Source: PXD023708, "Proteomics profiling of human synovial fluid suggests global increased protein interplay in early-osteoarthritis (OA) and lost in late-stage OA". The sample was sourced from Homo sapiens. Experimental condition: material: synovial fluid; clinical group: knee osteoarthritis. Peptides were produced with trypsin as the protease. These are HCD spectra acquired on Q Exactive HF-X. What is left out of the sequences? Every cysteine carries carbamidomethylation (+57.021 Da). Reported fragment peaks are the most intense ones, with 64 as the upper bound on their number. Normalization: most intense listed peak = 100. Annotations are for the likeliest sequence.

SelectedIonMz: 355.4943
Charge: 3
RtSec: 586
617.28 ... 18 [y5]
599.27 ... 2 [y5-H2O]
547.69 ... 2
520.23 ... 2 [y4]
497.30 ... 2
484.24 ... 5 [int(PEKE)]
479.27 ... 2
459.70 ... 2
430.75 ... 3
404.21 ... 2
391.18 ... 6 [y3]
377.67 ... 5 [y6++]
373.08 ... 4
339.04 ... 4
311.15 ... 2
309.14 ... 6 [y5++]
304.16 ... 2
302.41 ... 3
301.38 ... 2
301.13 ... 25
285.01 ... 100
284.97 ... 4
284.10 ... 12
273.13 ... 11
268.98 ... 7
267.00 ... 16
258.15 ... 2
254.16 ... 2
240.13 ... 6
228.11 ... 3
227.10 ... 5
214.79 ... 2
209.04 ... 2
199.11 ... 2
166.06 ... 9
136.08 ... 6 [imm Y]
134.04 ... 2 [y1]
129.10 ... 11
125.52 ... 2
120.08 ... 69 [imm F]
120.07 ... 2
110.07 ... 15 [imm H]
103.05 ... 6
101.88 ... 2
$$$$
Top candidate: FYHPEKED
Certainty: 90%
Modifications: none
Monoisotopic mass: 1063.4611 Da
Precursor error: -0.0 ppm
Backbone bonds with an ion: 5 of 7
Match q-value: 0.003
Measured neutral mass: 1063.461 Da
Order not fixed by the main ion series: F1-Y2, K6-E7